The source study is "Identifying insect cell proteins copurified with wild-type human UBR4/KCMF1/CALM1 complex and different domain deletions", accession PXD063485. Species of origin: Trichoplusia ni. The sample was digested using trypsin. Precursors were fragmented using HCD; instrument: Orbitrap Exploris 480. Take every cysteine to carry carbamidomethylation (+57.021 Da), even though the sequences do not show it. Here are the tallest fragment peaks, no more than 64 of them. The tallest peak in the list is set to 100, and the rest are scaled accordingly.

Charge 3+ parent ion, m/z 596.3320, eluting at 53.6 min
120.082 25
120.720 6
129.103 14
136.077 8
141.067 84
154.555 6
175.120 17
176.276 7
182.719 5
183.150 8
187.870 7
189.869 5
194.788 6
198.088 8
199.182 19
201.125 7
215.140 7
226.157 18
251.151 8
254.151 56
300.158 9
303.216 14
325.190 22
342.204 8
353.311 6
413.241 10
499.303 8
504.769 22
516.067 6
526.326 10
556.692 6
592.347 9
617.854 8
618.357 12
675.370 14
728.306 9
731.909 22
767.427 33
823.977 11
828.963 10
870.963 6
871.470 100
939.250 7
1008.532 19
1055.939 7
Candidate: [Carbamyl]-PLAIDLLHPSPASEKR - 0.70; alternatively other - 0.30
Peak identities:
m/z 141.067: b1
m/z 175.120: y1
m/z 226.157: a2
m/z 251.151: int(LH)
m/z 254.151: b2
m/z 300.158: int(AID)
m/z 303.216: y2
m/z 325.190: b3
m/z 342.204: int(IDL)
m/z 413.241: int(LAID)
m/z 504.769: y9(2+)
m/z 617.854: y11(2+)
m/z 618.357: y11(2+) M+1
m/z 675.370: y12(2+)
m/z 731.909: y13(2+)
m/z 767.427: y14(2+)
m/z 823.977: y15(2+)
m/z 871.470: y8
m/z 1008.532: y9